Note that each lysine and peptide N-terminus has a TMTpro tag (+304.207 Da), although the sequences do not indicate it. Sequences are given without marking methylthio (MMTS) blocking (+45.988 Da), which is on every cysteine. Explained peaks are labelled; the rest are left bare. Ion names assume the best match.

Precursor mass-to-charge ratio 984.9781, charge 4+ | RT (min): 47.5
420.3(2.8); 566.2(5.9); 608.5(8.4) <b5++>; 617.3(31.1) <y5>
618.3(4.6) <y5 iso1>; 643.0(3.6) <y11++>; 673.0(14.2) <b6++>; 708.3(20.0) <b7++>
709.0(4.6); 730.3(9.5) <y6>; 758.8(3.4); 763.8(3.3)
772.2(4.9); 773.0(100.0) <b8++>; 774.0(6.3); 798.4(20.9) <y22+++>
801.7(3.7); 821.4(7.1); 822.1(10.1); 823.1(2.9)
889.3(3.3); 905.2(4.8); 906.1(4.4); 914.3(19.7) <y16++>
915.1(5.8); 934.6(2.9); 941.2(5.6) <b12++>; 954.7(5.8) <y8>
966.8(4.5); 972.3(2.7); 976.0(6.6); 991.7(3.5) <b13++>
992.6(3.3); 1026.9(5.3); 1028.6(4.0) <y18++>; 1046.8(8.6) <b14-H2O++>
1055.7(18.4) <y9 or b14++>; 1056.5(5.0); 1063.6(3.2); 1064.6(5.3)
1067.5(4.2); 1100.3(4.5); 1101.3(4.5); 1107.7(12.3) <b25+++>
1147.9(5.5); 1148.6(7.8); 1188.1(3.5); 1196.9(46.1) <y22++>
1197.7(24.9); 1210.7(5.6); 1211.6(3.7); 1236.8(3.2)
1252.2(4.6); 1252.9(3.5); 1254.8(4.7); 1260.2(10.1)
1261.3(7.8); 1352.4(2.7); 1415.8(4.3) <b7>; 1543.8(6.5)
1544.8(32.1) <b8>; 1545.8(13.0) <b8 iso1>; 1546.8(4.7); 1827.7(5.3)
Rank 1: KCEAEEAEPPAATQPQTSETQTSHLPESER via the M+1 peak
Est. probability: 70%
Alternatives: KCEAEEAEPPAATQPQ[Deamidated]TSETQTSHLPESER, probability 10%; something unlisted, probability 20%
Protein: Apoptotic chromatin condensation inducer in the nucleus (ACIN1, Q9UKV3)
Residues: 732-761
Protein's organism: Homo sapiens

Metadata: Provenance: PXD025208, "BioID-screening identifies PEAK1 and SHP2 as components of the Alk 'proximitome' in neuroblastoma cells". Sample species: Homo sapiens. Sample details: strain: neuroblastoma cell line expressing inducible ALK-BirA*; material: cells; extract: streptavidin pull-down of biotinylated proteins. Peptides were produced with trypsin as the protease. Fragmentation by CID; spectra measured on Orbitrap Fusion Lumos. Fragment tolerance: 0.5 m/z.